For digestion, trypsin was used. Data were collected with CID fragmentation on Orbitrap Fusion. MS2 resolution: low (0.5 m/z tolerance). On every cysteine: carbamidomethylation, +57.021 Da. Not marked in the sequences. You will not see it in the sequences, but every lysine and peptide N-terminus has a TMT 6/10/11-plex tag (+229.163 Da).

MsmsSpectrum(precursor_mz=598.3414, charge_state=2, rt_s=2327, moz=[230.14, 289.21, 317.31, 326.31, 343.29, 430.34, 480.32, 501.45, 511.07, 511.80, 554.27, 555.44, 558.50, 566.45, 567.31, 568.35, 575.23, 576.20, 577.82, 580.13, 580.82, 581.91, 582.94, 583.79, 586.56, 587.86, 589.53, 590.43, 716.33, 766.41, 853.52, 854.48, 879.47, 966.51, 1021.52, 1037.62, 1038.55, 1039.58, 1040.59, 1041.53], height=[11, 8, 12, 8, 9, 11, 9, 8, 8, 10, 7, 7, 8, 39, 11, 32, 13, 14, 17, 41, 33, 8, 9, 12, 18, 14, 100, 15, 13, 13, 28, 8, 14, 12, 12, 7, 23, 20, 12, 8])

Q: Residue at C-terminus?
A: That is arginine (R).

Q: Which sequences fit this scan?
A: SLATNHPAR
Chance of being right: 0.99

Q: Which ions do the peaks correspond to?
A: 289.21 a1, 317.31 b1, 326.31 y3-NH3, 343.29 y3, 430.34 b2, 480.32 y4, 501.45 b3, 589.53 parent-H2O^2+, 716.33 b5, 766.41 y7, 853.52 b6, 854.48 b6 isotope, 879.47 y8, 1021.52 b8

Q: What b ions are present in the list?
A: b1, b2, b3, b5, b6 and b8.

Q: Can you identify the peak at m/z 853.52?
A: m/z 853.52 corresponds to b6, i.e. the first 6 residues (SLATNH), charge 1+.

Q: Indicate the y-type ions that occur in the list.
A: y3, y4, y7 and y8.

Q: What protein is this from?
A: Rho GTPase-activating protein 31 (ARHGAP31, Q2M1Z3), residues 257 to 265.